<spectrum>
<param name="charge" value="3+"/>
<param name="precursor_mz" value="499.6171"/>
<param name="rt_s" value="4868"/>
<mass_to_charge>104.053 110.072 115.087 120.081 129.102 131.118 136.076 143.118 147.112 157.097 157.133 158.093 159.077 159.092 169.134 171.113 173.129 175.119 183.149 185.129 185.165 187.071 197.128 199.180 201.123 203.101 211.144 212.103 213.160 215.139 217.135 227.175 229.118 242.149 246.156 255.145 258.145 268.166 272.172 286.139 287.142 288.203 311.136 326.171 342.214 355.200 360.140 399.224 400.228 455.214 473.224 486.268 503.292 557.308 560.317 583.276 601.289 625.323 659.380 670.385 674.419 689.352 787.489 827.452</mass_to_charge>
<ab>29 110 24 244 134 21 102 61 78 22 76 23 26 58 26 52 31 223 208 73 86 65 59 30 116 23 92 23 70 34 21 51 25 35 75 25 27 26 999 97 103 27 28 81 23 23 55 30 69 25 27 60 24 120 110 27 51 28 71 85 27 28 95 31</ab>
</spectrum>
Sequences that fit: {"LQTEELLLAVDPR": "near certain"}
Formula: C66H113N17O22
Theoretical neutral mass: 1495.8246 Da
Intensity explained: 41%
Backbone bonds with an ion: 7 of 12
Source protein: Dipeptidyl peptidase IV (dpp4, Q1DEY9)
Organism: Myxococcus xanthus
Precursor neutral mass: 1495.829 Da
Order taken from the database: L1-Q2, T3-E5, V10-D11
Fragment matches: y1-NH3 = 158.093, y1 = 175.119, b2 = 242.149, y2-NH3 = 255.145, y2 = 272.172, internal AVD = 286.139, b3-NH3 = 326.171, internal TEE = 360.140, internal LAVD = 399.224, b4-NH3 = 455.214, internal TEEL = 473.224, y4 = 486.268, y5 = 557.308, b5-H2O = 583.276, b5 = 601.289, y6 = 670.385, b7 = 827.452

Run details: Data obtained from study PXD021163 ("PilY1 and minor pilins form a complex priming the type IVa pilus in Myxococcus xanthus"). Sample origin: Myxococcus xanthus DK 1622. Sample conditions: strain: DK1622 derivative. The proteins were cleaved with trypsin. For these measurements the instrument was Q Exactive.